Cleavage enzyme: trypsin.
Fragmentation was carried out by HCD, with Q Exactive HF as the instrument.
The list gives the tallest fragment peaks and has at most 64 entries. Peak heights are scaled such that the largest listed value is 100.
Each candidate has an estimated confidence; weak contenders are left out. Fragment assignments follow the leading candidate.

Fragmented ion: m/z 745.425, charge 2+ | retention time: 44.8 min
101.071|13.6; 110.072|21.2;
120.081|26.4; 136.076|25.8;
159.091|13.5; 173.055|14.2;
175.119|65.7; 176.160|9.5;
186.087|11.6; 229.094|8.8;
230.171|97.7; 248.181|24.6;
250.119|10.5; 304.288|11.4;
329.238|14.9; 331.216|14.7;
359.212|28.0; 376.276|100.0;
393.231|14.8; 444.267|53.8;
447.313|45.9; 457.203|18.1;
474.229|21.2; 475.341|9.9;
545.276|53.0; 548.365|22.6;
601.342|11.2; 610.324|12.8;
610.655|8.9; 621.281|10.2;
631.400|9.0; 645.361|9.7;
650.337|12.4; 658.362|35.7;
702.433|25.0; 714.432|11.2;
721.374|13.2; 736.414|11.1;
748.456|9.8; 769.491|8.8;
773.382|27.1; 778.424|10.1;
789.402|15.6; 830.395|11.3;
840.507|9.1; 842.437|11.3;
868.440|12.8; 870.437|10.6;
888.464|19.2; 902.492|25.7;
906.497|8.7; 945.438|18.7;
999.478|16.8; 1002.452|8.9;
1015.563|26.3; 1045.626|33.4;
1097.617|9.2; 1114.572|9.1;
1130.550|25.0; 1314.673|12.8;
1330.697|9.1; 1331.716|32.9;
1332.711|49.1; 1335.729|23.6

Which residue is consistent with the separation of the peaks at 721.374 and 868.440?
The peaks are 147.066 apart, matching phenylalanine (F) with residue mass 147.068.

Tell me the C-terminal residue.
Lysine, symbol K.

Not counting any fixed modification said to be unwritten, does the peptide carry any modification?
Yes, it is modified: a TMT 6/10/11-plex tag on the N-terminus and a TMT 6/10/11-plex tag on K8.

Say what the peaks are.
376.276 -> y1; 475.341 -> y2; 769.491 -> y4; 840.507 -> y5; 1097.617 -> y7; 393.231 -> b1; 650.337 -> b3; 721.374 -> b4; 868.440 -> b5; 1114.572 -> b7; 736.414 -> parent-H2O^2; 101.071 -> Q immonium; 120.081 -> F immonium; 136.076 -> Y immonium; 230.171 -> tag ion

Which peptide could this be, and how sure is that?
(+229.16)-YQEAFFVK(+229.16) (very strong, 99%)
Probable co-eluting peptide: (+229.16)-ELEGMLLPSDR, 2+, precursor 744.90. Ions: 175.119 -> y1; 474.229 -> y4; 601.342 -> b3; 658.362 -> b4; 789.402 -> b5; 888.464 -> y8; 1015.563 -> b7; 1314.673 -> b10